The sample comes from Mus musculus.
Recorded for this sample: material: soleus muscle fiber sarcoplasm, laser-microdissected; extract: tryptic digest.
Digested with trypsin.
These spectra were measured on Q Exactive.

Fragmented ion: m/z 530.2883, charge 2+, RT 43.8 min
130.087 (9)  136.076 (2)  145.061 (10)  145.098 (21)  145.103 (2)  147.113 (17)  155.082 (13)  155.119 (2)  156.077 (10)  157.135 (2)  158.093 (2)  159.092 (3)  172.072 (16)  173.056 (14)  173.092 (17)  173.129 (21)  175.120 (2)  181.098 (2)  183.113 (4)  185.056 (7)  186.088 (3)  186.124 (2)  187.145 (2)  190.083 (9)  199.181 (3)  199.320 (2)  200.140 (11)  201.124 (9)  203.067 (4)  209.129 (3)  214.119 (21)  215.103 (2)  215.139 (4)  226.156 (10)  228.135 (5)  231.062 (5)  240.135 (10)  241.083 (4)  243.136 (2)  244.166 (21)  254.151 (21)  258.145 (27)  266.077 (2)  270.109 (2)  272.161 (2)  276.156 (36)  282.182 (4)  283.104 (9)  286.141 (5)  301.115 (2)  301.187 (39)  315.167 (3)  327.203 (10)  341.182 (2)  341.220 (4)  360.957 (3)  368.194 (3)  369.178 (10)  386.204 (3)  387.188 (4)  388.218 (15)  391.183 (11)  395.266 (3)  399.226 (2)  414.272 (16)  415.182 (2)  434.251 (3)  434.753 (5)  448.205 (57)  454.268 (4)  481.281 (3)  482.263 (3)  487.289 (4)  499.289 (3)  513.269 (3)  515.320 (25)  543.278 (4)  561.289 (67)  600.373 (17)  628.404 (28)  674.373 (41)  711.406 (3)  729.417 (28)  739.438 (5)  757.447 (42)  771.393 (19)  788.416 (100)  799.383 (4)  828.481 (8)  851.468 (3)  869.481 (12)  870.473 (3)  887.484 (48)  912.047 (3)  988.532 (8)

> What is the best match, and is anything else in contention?
ATVNLLGDEK
ID confidence: firm, 99%
Competing matches: none close

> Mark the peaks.
130.09 -> y1-NH3, 145.10 -> a2, 147.11 -> y1, 155.08 -> b2-H2O, 173.09 -> b2, 173.13 -> internal-TV-CO, 183.11 -> internal-TV-H2O, 186.12 -> internal-VN-CO, 200.14 -> internal-NL-CO, 201.12 -> internal-TV, 214.12 -> internal-VN, 228.14 -> internal-NL, 244.17 -> a3, 254.15 -> b3-H2O, 258.15 -> y2-H2O, 272.16 -> b3, 276.16 -> y2, 286.14 -> internal-LGD, 315.17 -> internal-TVN, 327.20 -> internal-VNL, 341.22 -> internal-NLL, 368.19 -> b4-H2O, 369.18 -> b4-NH3, 386.20 -> b4, 391.18 -> y3, 399.23 -> internal-LLGD, 415.18 -> internal-LGDE, 448.21 -> y4, 481.28 -> b5-H2O, 482.26 -> b5-NH3, 499.29 -> b5, 543.28 -> y5-H2O, 561.29 -> y5, 674.37 -> y6, 771.39 -> y7-NH3, 788.42 -> y7, 869.48 -> y8-H2O, 887.48 -> y8, 988.53 -> y9
Apparently also in the isolation window: DGQELTLGPK, 2+, precursor 529.28. Ions: 173.06 -> b2, 301.12 -> b3, 301.19 -> y3, 414.27 -> y4, 515.32 -> y5, 628.40 -> y6, 757.45 -> y7